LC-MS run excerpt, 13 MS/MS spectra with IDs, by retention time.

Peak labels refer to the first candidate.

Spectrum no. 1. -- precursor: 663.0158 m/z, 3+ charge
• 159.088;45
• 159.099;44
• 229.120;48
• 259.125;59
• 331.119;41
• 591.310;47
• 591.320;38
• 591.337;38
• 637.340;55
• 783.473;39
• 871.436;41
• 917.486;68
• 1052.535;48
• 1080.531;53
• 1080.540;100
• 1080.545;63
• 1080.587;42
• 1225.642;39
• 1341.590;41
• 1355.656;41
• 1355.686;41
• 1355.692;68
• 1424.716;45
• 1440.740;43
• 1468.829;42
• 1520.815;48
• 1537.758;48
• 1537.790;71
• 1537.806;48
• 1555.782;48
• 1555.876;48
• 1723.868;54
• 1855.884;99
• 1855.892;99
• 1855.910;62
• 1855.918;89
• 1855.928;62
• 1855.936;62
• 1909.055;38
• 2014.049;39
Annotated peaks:
y2-NH3+ 229.120
internal SQD 331.119
b5-H2O+ 637.340
b6+ 783.473
b14++ 871.436
b11+ 1355.692
b12+ 1468.829
b13-H2O+ 1537.790
b13+ 1555.782
b14-H2O+ 1723.868
b15+ 1855.928
Leading candidate: EQQRLKSQDLELSWNL
Chance of being right: 90%
Organism: Homo sapiens | Precursor neutral mass: 1986.026 Da

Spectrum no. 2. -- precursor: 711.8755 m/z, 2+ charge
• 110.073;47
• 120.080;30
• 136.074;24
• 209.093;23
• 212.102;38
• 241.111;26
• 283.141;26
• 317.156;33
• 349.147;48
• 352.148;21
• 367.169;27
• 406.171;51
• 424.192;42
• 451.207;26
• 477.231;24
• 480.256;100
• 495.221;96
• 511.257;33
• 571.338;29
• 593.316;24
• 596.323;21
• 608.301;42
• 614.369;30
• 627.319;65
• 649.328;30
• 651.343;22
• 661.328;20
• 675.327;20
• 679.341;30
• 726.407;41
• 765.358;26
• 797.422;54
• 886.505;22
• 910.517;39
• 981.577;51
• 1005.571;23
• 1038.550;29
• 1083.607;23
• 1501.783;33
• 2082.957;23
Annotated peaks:
Imm-H 110.073
Imm-F 120.080
b2-H2O+ 209.093
internal PN 212.102
b4-H2O+ 367.169
b5-H2O+ 424.192
y4+ 480.256
b6-H2O+ 495.221
y10-NH3++ 511.257
b7-H2O+ 608.301
y5+ 627.319
b8-H2O+ 679.341
y6+ 726.407
y7+ 797.422
y8+ 910.517
y9+ 981.577
y10+ 1038.550
Leading candidate: EPGTGALAVFPNIH
Chance of being right: 99%
Organism: Homo sapiens | Precursor neutral mass: 1421.736 Da

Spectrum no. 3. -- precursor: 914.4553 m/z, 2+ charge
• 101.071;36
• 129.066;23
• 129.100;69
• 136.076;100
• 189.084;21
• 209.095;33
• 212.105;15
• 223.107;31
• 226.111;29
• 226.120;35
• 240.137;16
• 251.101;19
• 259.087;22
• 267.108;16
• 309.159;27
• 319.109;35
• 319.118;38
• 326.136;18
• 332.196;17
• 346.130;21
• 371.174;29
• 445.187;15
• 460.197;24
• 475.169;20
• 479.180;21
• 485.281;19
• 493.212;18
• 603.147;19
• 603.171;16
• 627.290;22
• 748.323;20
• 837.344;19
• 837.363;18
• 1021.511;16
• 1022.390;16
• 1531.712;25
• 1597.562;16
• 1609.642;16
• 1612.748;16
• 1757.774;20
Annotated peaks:
Imm-Y 136.076
a2+ 189.084
y3+ 332.196
b3+ 346.130
b4+ 475.169
b6-H2O+ 748.323
b7+ 837.363
Leading candidate: SEEEKYAFVNWINKA
Chance of being right: 90%
Precursor neutral mass: 1826.896 Da

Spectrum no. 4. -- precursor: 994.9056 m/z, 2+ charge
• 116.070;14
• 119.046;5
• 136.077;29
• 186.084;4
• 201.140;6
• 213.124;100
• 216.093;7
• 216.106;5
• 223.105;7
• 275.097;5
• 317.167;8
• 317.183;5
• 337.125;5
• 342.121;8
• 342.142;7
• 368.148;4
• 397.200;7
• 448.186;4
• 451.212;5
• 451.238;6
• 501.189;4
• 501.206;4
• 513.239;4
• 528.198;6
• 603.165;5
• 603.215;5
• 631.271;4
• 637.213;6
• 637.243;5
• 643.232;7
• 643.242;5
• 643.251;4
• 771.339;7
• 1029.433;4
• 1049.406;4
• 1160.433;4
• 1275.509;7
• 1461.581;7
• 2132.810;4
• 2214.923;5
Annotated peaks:
y1+ 116.070
y2+ 213.124
internal PEDWD 643.242
b6+ 771.339
b8+ 1029.433
b9+ 1160.433
b10+ 1275.509
b12+ 1461.581
Leading candidate: KPEDWDEEMDGEWEPP
Chance of being right: 90%
Organism: Homo sapiens | Precursor neutral mass: 1987.797 Da

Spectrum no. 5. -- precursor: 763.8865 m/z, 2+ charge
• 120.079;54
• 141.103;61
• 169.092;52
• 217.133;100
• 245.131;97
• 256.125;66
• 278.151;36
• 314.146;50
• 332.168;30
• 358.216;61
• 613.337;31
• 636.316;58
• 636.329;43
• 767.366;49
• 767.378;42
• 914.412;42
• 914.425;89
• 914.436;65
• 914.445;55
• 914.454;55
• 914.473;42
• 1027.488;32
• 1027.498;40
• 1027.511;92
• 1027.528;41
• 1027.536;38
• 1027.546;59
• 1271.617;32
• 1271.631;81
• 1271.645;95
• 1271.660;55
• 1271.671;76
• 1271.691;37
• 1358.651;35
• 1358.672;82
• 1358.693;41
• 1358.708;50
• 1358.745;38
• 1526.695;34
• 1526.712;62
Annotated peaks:
Imm-F 120.079
a2+ 141.103
b2+ 169.092
b3+ 256.125
y2+ 278.151
y3-NH3+ 332.168
internal PFL 358.216
b6+ 613.337
y11++ 636.316
y7+ 767.366
y8+ 914.425
y9+ 1027.511
y11+ 1271.631
y12+ 1358.672
Leading candidate: APSPFLFSETTAMK
Chance of being right: 90%
Organism: Homo sapiens | Precursor neutral mass: 1525.758 Da

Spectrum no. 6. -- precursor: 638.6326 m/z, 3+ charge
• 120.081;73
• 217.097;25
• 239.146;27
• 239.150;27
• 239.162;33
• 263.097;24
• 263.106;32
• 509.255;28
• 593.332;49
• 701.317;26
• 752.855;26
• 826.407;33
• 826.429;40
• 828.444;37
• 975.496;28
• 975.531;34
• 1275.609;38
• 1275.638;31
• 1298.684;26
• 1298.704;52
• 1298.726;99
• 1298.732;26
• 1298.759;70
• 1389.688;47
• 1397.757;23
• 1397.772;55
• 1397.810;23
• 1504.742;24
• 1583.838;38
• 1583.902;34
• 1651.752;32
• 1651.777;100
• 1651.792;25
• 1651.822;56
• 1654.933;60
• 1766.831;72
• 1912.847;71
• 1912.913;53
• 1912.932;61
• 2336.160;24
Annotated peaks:
Imm-F 120.081
y4++ 239.146
b2+ 263.106
y13++ 752.855
y14++ 826.407
y7+ 828.444
y8+ 975.496
y12+ 1389.688
y13+ 1504.742
y14+ 1651.777
y15+ 1766.831
Leading candidate: FDFDGDEIFHVDMAKK
Chance of being right: 90%
Organism: Homo sapiens | Precursor neutral mass: 1912.876 Da

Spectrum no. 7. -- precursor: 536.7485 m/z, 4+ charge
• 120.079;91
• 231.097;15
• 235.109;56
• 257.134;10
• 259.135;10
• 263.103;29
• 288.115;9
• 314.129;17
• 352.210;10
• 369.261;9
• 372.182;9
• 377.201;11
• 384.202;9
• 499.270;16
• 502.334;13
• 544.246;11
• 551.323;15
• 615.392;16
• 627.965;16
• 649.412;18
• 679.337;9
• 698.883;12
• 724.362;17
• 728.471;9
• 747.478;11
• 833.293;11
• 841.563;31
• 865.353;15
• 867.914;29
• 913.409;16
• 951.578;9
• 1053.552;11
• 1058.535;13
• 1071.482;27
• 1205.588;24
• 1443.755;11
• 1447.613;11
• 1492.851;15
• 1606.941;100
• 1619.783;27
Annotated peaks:
Imm-F 120.079
y2-H2O+ 231.097
a2+ 235.109
b2+ 263.103
y3+ 377.201
internal FHV 384.202
y16+++ 627.965
y12++ 724.362
y15++ 867.914
y9+ 1058.535
y10+ 1205.588
y14+ 1619.783
Leading candidate: FDFDGDEIFHVDMAKKET
Chance of being right: 90%
Organism: Homo sapiens | Precursor neutral mass: 2142.965 Da

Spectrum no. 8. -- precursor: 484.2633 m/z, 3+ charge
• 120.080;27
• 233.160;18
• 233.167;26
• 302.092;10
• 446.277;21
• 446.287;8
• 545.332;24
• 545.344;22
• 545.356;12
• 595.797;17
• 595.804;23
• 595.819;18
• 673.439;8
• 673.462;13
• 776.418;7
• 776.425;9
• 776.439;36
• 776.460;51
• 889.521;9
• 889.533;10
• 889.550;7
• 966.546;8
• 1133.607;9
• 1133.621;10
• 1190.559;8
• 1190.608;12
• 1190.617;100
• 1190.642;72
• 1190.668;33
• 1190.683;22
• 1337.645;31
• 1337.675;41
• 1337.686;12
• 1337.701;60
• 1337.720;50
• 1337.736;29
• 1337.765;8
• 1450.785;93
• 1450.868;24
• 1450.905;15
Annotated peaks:
Imm-F 120.080
a2+ 233.167
y4+ 446.277
y5+ 545.344
y11++ 595.819
y6+ 673.439
y7+ 776.439
y8+ 889.533
y10+ 1133.607
y11+ 1190.617
y12+ 1337.686
precursor+ 1450.785
Leading candidate: LFGDELCKVASLR
Chance of being right: 99%
Organism: Bos taurus | Precursor neutral mass: 1449.768 Da

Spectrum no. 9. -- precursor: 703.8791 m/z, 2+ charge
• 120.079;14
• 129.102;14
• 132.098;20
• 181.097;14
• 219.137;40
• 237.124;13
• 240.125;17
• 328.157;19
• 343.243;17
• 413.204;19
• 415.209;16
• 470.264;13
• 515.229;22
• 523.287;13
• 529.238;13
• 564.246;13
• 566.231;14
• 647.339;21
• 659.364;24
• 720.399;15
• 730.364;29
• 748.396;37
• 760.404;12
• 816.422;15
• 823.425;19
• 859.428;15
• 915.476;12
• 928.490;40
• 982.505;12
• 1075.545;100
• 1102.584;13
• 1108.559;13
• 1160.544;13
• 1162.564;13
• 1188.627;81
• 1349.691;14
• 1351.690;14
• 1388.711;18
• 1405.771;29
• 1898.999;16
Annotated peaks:
Imm-F 120.079
y1+ 132.098
y2+ 219.137
internal ETP 328.157
a3+ 343.243
b5+ 647.339
y6+ 659.364
a6+ 720.399
b6-H2O+ 730.364
b6+ 748.396
y7+ 760.404
b8-H2O+ 928.490
b9+ 1075.545
b10+ 1188.627
Leading candidate: KEIFETPTEISL
Chance of being right: 90%
Organism: Homo sapiens | Precursor neutral mass: 1405.744 Da

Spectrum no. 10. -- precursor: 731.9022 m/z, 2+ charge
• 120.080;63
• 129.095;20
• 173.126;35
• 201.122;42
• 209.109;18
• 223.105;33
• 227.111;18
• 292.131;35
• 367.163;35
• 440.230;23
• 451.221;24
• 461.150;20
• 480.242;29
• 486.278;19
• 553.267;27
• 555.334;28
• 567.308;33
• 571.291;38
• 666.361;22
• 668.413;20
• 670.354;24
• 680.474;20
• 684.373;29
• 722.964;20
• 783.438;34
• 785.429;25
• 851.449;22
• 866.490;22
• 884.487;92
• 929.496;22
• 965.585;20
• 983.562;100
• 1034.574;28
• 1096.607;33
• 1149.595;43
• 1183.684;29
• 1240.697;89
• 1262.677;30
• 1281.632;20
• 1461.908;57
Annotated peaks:
Imm-F 120.080
a2+ 173.126
b2+ 201.122
y2+ 223.105
internal SGF 292.131
y4+ 367.163
y5+ 480.242
b8+ 785.429
b9-H2O+ 866.490
b9+ 884.487
b10+ 983.562
y11+ 1034.574
b11+ 1096.607
y12+ 1149.595
b12+ 1183.684
b13+ 1240.697
y13+ 1262.677
Leading candidate: SLLDGGNKVVISGFG
Chance of being right: 99%
Organism: Homo sapiens | Precursor neutral mass: 1461.790 Da

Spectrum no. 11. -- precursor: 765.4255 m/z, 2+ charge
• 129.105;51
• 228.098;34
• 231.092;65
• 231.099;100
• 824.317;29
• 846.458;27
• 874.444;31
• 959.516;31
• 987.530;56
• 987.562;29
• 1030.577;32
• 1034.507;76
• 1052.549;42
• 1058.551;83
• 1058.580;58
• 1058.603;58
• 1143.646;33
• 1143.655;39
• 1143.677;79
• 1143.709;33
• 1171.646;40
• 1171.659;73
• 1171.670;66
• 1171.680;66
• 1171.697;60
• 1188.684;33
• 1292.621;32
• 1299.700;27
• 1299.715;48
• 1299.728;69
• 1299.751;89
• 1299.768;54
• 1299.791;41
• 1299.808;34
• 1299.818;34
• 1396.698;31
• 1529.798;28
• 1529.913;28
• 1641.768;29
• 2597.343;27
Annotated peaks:
b2+ 228.098
y2+ 231.099
a7+ 846.458
b7+ 874.444
b8+ 987.530
a9+ 1030.577
b9+ 1058.551
a10+ 1143.655
b10+ 1171.646
b11+ 1299.751
Leading candidate: (ac)-ANLERTFIAIKPD
Chance of being right: 99%
Organism: Homo sapiens | Precursor neutral mass: 1528.836 Da

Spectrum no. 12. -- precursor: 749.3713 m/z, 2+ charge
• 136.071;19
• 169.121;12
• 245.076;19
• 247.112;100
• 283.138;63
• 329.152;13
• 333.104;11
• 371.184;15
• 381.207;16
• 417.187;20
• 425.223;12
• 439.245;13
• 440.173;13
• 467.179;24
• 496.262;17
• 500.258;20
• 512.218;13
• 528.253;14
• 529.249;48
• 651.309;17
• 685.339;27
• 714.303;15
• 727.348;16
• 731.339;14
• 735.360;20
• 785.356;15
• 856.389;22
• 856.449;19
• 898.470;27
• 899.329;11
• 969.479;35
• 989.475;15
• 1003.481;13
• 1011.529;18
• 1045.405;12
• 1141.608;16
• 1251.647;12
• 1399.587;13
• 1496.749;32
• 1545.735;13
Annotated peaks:
b2+ 245.076
y2+ 247.112
internal PGQ 283.138
internal LDAA 371.184
y5-NH3+ 512.218
b5+ 528.253
y5+ 529.249
b7+ 714.303
b8+ 785.356
b9+ 856.389
b10+ 969.479
b13+ 1251.647
Leading candidate: DEIGLDAAALPGQPM
Chance of being right: 99%
Organism: Homo sapiens | Precursor neutral mass: 1496.728 Da

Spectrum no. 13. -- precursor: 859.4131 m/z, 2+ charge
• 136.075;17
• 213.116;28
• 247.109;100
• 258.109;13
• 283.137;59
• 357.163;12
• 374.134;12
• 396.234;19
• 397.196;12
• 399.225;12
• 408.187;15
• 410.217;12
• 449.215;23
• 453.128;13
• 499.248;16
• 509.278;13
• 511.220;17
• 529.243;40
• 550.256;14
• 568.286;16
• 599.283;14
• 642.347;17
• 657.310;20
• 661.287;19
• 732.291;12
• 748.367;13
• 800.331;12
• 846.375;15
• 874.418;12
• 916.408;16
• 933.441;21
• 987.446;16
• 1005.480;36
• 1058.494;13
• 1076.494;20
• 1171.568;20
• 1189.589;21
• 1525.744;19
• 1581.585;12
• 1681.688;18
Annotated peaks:
Imm-Y 136.075
y2+ 247.109
internal DAA 258.109
y3-H2O+ 357.163
internal LPGQ 396.234
internal IGLD 399.225
y5+ 529.243
y6+ 642.347
b7+ 748.367
b9-H2O+ 916.408
b10-H2O+ 987.446
b10+ 1005.480
b11-H2O+ 1058.494
b11+ 1076.494
b12-H2O+ 1171.568
b12+ 1189.589
Leading candidate: YGDEIGLDAAALPGQPM
Chance of being right: 90%
Organism: Homo sapiens | Precursor neutral mass: 1716.812 Da

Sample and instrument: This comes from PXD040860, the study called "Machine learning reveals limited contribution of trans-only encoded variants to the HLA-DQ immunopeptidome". Organism(s): Homo sapiens. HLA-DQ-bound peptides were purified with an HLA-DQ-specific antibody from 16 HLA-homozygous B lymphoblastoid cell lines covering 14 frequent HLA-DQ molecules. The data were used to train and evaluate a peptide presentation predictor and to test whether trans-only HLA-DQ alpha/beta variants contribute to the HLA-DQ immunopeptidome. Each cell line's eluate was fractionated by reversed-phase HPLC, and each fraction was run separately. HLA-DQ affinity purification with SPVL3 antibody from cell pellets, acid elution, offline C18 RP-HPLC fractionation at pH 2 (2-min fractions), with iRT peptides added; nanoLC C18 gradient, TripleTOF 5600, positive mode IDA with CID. Sample details: run type: fraction series; strain: IHW09075; material: HLA-homozygous B lymphoblastoid cells; medium: RPMI with 15% fetal bovine serum and sodium pyruvate; extract: HLA-DQ-bound peptides (SPVL3 antibody affinity eluate); fraction: RP-HPLC fraction 23. Keep in mind that nobody digested this sample with a protease before measuring it. Which instrument? TripleTOF 5600.